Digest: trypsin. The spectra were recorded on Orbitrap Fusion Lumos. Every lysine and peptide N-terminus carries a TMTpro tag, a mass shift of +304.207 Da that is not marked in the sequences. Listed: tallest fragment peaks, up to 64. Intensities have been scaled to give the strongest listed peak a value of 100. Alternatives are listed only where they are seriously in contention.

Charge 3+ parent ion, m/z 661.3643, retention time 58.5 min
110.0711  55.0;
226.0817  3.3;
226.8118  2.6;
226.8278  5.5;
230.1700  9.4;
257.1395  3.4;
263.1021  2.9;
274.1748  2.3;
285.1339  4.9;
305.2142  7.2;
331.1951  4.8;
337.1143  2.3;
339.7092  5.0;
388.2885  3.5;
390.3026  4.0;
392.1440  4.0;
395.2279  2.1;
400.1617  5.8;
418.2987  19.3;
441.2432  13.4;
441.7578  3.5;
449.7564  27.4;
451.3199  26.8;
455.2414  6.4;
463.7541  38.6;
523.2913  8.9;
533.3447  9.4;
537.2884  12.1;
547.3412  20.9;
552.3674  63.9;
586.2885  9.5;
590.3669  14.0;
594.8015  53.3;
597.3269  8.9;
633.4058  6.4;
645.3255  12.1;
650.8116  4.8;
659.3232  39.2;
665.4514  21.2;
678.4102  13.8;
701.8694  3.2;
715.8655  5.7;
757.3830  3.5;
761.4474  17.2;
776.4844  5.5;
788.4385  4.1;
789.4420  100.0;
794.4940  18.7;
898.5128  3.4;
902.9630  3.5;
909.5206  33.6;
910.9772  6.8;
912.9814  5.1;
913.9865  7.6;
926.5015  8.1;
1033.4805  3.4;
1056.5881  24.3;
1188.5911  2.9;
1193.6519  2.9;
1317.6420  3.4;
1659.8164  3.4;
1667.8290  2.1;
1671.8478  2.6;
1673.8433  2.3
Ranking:
1. LENQHFDEITK (near certain, 99%)
Modifications: only the fixed ones | Molecular formula: C76[13C]14H142N18[15N]4O27 | Precursor mass error: -2.8 ppm | Intensity explained: 78% | Bonds covered: 10 of 10 | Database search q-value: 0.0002 | Observed mass: 1981.071 Da | Residues whose order the peaks leave open: none
Peaks accounted for:
451.3199  y_1 +K
552.3674  y_2 +T
665.4514  y_3 +I
794.4940  y_4 +E
909.5206  y_5 +D
1056.5881  y_6 +F
1193.6519  y_7 +H
597.3269  y_7++
441.2432  y_8+++ +Q
418.2987  b_1 +L
547.3412  b_2 +E
789.4420  b_4 +NQ
926.5015  b_5 +H
463.7541  b_5++
537.2884  b_6++ +F
1188.5911  b_7 +D
594.8015  b_7++
1317.6420  b_8 +E
659.3232  b_8++
715.8655  b_9++ +I
776.4844  y_4-H2O
455.2414  b_5-NH3++
586.2885  b_7-NH3++
650.8116  b_8-NH3++
757.3830  b_10-H2O++
390.3026  a_1
761.4474  a_4
257.1395  HF-CO internal
263.1021  FD internal
285.1339  HF internal
392.1440  FDE internal
400.1617  HFD internal
110.0711  imm(H)
305.2142  cleaved tag